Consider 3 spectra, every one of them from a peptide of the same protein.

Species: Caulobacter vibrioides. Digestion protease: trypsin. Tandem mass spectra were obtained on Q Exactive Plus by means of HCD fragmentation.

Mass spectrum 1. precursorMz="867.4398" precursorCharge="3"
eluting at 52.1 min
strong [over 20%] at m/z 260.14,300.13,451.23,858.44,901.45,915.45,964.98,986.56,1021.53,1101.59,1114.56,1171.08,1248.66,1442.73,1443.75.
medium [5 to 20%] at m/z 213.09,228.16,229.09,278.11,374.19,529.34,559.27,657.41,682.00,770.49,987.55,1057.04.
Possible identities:
- MKNNAIVC[+57.0215]NIGHFDSEIQIAGLR | 0.99
Interpreted peaks:
229.09,NN internal
260.14,b2
300.13,NNA internal
374.19,b3
529.34,y5
559.27,b5
657.41,y6
770.49,y7
915.45,y16 2+
964.98,y17 2+
986.56,y9
1021.53,y18 2+
1057.04,y19 2+
1101.59,y10
1171.08,y21 2+
1248.66,y11
1442.73,y13

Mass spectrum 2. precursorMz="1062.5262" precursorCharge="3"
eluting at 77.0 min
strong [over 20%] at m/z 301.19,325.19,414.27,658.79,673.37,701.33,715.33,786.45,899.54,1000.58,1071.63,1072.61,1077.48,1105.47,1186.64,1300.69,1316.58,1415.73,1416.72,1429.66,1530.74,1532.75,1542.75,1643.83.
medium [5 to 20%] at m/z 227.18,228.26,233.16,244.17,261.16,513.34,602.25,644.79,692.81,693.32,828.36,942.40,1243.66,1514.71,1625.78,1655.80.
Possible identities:
- IFEWHDGGYPNLILDDGGDATLLC[+57.0215]VLGPK | 0.99
Interpreted peaks:
227.18,LI internal
233.16,a2
244.17,y2
261.16,b2
301.19,y3
325.19,PNL internal
414.27,y4
513.34,y5
658.79,b11 2+
673.37,y6
715.33,b12 2+
786.45,y7
828.36,b6
899.54,y8
942.40,b8
1000.58,y9
1071.63,y10
1077.48,a9
1105.47,b9
1186.64,y11
1243.66,y12
1300.69,y13
1316.58,b11
1415.73,y14
1429.66,b12
1530.74,y15
1542.75,b13
1643.83,y16
1655.80,b14

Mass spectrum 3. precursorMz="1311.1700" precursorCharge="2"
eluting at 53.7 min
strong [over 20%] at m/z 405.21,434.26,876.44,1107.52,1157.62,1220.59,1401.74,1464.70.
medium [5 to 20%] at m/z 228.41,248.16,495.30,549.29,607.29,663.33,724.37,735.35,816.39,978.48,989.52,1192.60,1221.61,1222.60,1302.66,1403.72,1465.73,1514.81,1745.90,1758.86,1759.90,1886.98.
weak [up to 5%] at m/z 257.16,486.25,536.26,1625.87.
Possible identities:
- LYQMAQKDELPFPAINVNDSVTK | 0.99
Interpreted peaks:
248.16,y2
257.16,QK internal
405.21,b3
434.26,y4
536.26,b4
549.29,y5
607.29,b5
663.33,y6
735.35,b6
876.44,y8
978.48,b8
989.52,y9
1107.52,b9
1157.62,y11
1192.60,a10
1220.59,b10
1302.66,precursor-NH3 2+
1401.74,y13
1464.70,b12
1514.81,y14
1625.87,y15-H2O
1745.90,b15
1758.86,y16
1886.98,y17

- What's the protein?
  Adenosylhomocysteinase (ahcY, Q9ABH0).

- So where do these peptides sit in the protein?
  IFEWHDGGYPNLILDDGGDATLLCVLGPK (114-142), LYQMAQKDELPFPAINVNDSVTK (197-219), MKNNAIVCNIGHFDSEIQIAGLR (323-345).

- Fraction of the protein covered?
  In residues: 75 of 463, or 16%.